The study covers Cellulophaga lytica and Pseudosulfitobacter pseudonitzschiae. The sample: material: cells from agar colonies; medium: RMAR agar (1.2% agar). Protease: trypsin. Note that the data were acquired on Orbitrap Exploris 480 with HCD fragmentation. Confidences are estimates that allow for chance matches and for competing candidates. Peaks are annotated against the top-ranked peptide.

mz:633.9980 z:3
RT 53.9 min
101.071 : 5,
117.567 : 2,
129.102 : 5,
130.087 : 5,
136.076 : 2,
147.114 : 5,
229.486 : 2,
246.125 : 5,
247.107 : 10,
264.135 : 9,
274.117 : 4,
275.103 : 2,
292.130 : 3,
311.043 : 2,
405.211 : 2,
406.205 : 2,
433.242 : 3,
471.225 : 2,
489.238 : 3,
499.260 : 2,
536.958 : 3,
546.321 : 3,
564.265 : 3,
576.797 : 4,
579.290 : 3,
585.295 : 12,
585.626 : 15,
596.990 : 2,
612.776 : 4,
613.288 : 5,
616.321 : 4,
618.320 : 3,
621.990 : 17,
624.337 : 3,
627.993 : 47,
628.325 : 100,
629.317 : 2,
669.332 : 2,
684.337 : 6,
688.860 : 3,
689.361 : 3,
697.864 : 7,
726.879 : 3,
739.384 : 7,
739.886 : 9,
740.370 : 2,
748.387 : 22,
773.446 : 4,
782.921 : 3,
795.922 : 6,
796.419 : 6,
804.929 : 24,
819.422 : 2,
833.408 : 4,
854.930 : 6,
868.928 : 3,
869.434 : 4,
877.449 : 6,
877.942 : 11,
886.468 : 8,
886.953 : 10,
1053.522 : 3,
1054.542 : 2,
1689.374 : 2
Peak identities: 101.071 = a1 | 129.102 = y1-H2O | 130.087 = y1-NH3 | 136.076 = immonium Y | 147.114 = y1 | 264.135 = a2 | 274.117 = b2-H2O | 275.103 = b2-NH3 | 292.130 = b2 | 405.211 = b3 | 433.242 = y5 | 489.238 = b4-NH3 | 499.260 = y14(3+) | 536.958 = y15(3+) | 546.321 = y6 | 576.797 = y11(2+) | 624.337 = y12-H2O(2+) | 627.993 = p-H2O(3+) | 628.325 = p-NH3(3+) | 688.860 = y13-H2O(2+) | 689.361 = y13-NH3(2+) | 697.864 = y13(2+) | 739.384 = y14-H2O(2+) | 739.886 = y14-NH3(2+) | 748.387 = b6 | 773.446 = y8 | 795.922 = y15-H2O(2+) | 796.419 = y15-NH3(2+) | 804.929 = y15(2+) | 877.449 = y16-H2O(2+) | 877.942 = y16-NH3(2+) | 886.468 = y16(2+) | 1053.522 = y10
Plausible peptides:
1. QYLTEIVIENILASGAK with a calcium ion in place of two protons (+37.947 Da); the site is not settled: very likely
Source protein: Large ribosomal subunit protein bL21 (rplU, F0RE87)
Residues: 91-107
Precursor neutral mass: 1898.972 Da